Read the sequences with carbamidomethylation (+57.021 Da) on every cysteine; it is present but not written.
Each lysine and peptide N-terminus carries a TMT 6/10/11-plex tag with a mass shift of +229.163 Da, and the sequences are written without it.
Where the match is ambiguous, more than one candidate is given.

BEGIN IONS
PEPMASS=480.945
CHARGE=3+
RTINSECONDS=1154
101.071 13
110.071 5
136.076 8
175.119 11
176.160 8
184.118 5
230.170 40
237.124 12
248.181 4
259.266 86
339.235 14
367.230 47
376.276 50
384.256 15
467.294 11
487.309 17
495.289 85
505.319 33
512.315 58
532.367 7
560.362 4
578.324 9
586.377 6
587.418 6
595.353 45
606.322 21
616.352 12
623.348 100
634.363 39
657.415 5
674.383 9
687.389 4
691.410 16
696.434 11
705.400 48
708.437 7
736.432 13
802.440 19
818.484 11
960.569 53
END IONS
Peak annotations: 376.276 y_1, 505.319 y_2, 634.363 y_3, 705.400 y_4, 818.484 y_5, 367.230 b_1, 184.118 b_1²⁺, 495.289 b_2, 623.348 b_3, 736.432 b_4, 487.309 y_2-H2O, 616.352 y_3-H2O, 687.389 y_4-H2O, 606.322 b_3-NH3, 339.235 a_1, 467.294 a_2, 595.353 a_3, 708.437 a_4, 101.071 imm. Q, 110.071 imm. H, 230.170 tag ion
Best match: HQQLAEEK
Estimated confidence: firm
Formula: C57[13C]8H107N15[15N]2O19; Calculated mass: 1439.8138 Da; Matched intensity: 64%; Backbone bonds with an ion: 7 of 7; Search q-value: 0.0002; Species: Bacillus subtilis; Measured neutral mass: 1439.813 Da

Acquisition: Source species: Bacillus subtilis PY79. Experimental condition: strain: PY79; material: mature spores; extract: high pH reversed-phase peptide fraction; fraction: 2. Digestion was done with trypsin. For these measurements the instrument was Orbitrap Fusion.